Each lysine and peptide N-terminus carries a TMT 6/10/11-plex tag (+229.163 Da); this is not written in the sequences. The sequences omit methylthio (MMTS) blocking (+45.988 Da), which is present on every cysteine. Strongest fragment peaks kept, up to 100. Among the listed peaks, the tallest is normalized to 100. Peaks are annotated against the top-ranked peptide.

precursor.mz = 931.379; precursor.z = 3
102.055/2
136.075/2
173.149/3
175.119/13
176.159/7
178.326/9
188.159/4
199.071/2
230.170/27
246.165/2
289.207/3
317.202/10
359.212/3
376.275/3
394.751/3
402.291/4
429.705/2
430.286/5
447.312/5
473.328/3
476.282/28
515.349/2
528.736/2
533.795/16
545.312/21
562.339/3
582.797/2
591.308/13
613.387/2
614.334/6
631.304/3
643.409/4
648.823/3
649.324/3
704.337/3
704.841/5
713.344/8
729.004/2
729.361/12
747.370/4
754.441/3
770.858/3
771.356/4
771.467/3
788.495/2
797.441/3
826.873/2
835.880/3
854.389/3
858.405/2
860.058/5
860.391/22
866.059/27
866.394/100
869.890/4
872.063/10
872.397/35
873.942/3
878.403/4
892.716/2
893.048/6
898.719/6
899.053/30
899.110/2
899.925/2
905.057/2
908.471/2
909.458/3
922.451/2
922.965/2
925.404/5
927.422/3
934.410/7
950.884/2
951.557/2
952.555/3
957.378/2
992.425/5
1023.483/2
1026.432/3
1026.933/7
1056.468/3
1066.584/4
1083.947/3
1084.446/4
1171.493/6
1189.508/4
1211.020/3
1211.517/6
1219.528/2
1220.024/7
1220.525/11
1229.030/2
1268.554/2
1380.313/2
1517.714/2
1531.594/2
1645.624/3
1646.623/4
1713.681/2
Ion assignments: 175.119: y1 +R; 788.495: y4 +QQK; 394.751: y4(2+); 951.557: y5 +Y; 476.282: y5(2+); 1066.584: y6 +D; 533.795: y6(2+); 591.308: y7(2+) +D; 648.823: y8(2+) +D; 713.344: y9(2+) +E; 770.858: y10(2+) +D; 317.202: b1 +S; 430.286: b2 +L; 545.312: b3 +D; 515.349: y2-NH3; 643.409: y3-NH3; 771.467: y4-NH3; 582.797: y7-NH3(2+); 704.337: y9-H2O(2+); 869.890: y12-H3PO4(2+); 934.410: y13-H3PO4(2+); 614.334: b4-H3PO4; 729.361: b5-H3PO4; 858.405: b6-H3PO4; 289.207: a1; 402.291: a2; 898.719: precursor-H3PO4(3+); 102.055: immonium E; 136.075: immonium Y; 230.170: tag ion; 649.324: y8(2+) iso1; 771.356: y10(2+) iso1
Sequence: SLDS[Phospho]DES[Phospho]EDEDDDYQQKR
Estimated confidence: very strong, 99%
Modifications: phosphorylation on S4 and phosphorylation on S7
Calculated mass: 2791.1152 Da
Explained intensity: 34%
Bond coverage: 11 of 17
Protein's organism: Mus musculus
Measured neutral mass: 2791.115 Da
Order not fixed by the main ion series: S4-E8, Q15-K17

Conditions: Organism of origin: Mus musculus. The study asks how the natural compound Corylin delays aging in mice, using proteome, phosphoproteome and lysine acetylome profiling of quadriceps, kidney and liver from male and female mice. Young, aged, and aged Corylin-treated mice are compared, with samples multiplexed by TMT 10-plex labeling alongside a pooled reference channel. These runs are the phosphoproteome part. Experimental condition: strain: C57BL/6J; material: quadriceps muscle; extract: TiO2 phosphopeptide enrichment (acetyl-lysine flow-through); sex: female; mixed groups: young, aged, aged + Corylin, pooled reference. The peptides result from digestion with trypsin. The experiment used Orbitrap Fusion Lumos as its mass spectrometer.